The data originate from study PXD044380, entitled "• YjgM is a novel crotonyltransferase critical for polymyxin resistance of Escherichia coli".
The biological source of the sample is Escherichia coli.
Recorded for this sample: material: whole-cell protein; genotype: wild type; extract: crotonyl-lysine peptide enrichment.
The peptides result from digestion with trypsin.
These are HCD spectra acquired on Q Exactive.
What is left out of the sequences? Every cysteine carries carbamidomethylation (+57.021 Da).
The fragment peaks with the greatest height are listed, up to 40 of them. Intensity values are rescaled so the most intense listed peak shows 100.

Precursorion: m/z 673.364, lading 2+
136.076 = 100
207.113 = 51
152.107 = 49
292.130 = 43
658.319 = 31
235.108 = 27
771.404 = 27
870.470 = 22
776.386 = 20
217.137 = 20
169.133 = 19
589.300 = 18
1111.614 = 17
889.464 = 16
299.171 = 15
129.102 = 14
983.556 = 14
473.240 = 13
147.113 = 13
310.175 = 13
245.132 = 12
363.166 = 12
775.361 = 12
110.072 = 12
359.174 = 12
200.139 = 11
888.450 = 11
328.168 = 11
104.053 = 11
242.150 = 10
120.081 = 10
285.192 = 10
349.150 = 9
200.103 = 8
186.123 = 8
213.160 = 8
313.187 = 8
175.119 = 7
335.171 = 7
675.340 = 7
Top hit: YAGALVLGQYYK
Probability: 0.99
Lower-ranked matches: none close
Calculated monoisotopic mass: 1344.7078 Da | Bonds covered: 9 of 11 | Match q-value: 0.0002 | Organism: Escherichia coli | Precursor neutral mass: 1344.713 Da | Residues the ladder does not order: Y1-A2, G8-Q9
Peak assignments: [(147.113, "y1+"), (310.175, "y2+"), (473.240, "y3+"), (658.319, "y5+"), (771.404, "y6+"), (870.470, "y7+"), (983.556, "y8+"), (1111.614, "y10+"), (235.108, "b2+"), (292.130, "b3+"), (363.166, "b4+"), (129.102, "y1-H2O+"), (207.113, "a2+"), (335.171, "a4+"), (200.103, "internal AGA"), (213.160, "internal LV"), (242.150, "internal GAL"), (299.171, "internal LGQ"), (313.187, "internal AGAL"), (349.150, "internal GQY"), (136.076, "imm Y")]